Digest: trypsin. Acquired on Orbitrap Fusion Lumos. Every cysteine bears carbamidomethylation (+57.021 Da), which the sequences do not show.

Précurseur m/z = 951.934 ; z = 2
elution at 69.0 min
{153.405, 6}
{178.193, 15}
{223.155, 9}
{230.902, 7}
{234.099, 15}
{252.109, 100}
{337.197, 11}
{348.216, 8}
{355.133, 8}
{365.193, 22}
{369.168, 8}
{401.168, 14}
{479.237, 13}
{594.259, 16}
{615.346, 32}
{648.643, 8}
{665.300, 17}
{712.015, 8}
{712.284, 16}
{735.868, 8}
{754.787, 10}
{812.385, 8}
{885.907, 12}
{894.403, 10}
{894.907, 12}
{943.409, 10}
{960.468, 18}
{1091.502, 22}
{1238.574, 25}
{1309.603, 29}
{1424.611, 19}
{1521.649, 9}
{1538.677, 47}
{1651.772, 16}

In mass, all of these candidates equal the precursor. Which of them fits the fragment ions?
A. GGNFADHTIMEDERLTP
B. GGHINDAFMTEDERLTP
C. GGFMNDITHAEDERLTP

Candidate B: GGHINDAFMTEDERLTP. Matched b and y ion counts: 3 for A, 15 for B and 3 for C.

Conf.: 99%
Interpreted peaks: b3-18 = 234.10, b3 = 252.11, a4 = 337.20, b4 = 365.19, b5 = 479.24, b6 = 594.26, y5 = 615.35, b7 = 665.30, b16^2+ = 894.40, y15^2+ = 894.91, b9 = 943.41, y8 = 960.47, y9 = 1091.50, y10 = 1238.57, y11 = 1309.60, y13-17 = 1521.65, y13 = 1538.68, y14 = 1651.77